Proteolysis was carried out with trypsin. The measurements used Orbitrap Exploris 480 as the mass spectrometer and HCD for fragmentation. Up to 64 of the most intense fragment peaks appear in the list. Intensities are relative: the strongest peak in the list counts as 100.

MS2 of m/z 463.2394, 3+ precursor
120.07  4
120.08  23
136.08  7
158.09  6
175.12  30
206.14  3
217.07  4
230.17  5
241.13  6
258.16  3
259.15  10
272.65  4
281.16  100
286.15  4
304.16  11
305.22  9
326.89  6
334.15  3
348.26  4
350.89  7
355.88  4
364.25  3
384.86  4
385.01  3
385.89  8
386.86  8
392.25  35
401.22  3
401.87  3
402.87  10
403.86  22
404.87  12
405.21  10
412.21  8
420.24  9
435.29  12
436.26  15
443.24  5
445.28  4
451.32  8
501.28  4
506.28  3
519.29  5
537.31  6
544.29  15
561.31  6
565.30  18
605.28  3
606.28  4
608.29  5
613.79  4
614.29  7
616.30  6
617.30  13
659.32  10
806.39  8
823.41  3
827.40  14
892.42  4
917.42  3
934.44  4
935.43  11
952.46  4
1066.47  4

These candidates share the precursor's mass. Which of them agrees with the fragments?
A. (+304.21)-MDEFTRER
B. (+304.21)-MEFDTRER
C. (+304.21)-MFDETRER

B, namely (+304.21)-MEFDTRER.

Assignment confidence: high, 99%
Labelled peaks:
y4^2	281.16
y1	175.12
immonium F	120.08
b2	565.30
y4-NH3	544.29
b1	436.26
b4	827.40
y7-NH3	935.43
y2	304.16
y5-NH3	659.32
cleaved tag	305.22
y6^2	412.21
y6-NH3	806.39
y4	561.31
y1-NH3	158.09
a2	537.31
y3-NH3	443.24
y4-NH3^2	272.65
y7	952.46
y2-H2O	286.15
y7-H2O	934.44
y6	823.41
int. TR	258.16